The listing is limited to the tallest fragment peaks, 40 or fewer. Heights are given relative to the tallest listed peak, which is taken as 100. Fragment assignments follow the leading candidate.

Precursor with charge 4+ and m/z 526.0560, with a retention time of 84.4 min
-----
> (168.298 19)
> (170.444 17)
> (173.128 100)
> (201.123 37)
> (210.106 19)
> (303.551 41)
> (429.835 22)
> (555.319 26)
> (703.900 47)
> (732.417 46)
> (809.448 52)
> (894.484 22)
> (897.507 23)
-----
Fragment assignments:
a2: 173.128
b2: 201.123
y5: 555.319
y13++: 703.900
y14++: 732.417
y16++: 809.448
y18++: 894.484
y8: 897.507
Proposed peptide: TVLGIGPGPADLIDKVTGHLK - high
Mods: none; Calculated monoisotopic mass: 2100.1943 Da; Precursor error: +0.3 ppm; Share of listed intensity explained: 75%; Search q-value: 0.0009; Protein: Peptidyl-tRNA hydrolase 2, mitochondrial (PTRH2, Q3ZBL5); Residues: 157-177; Protein's organism: Bos taurus; Measured neutral mass: 2100.195 Da; Stretches of unproven order: T1-V2, G4-I5, G6-P7, P9-I13, D14-V16, T17-K21

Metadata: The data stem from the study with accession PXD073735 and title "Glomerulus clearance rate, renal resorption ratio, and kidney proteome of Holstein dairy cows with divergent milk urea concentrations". Species sampled: Bos taurus. Experimental condition: strain: German Holstein; material: kidney cortex and medulla; medium: total mixed ration, 15% crude protein. Protease: trypsin. Spectra were acquired on Q Exactive HF.